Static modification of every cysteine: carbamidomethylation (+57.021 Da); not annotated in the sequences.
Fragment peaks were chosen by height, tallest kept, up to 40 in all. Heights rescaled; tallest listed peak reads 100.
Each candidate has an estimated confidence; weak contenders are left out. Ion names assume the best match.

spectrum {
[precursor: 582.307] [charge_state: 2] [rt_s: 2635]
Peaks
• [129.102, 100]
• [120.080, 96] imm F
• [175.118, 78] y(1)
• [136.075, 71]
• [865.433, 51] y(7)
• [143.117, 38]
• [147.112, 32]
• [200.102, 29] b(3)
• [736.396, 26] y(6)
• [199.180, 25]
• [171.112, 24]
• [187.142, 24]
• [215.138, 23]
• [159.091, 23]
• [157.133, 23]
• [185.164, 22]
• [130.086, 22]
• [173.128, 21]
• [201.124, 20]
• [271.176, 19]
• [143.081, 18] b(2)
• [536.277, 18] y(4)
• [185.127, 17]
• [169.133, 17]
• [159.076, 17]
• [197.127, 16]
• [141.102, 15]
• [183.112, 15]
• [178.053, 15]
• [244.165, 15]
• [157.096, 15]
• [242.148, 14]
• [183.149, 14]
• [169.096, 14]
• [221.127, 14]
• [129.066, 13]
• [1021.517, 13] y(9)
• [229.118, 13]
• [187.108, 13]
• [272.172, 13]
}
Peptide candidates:
  AAGVETVVFDR (70%)
  AAGIDTVVFDR (30%)
Neutral mass: 1162.599 Da

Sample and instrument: Sample details: material: tomb wall material. Proteins were digested with trypsin. Instrument for these spectra: Orbitrap Exploris 480.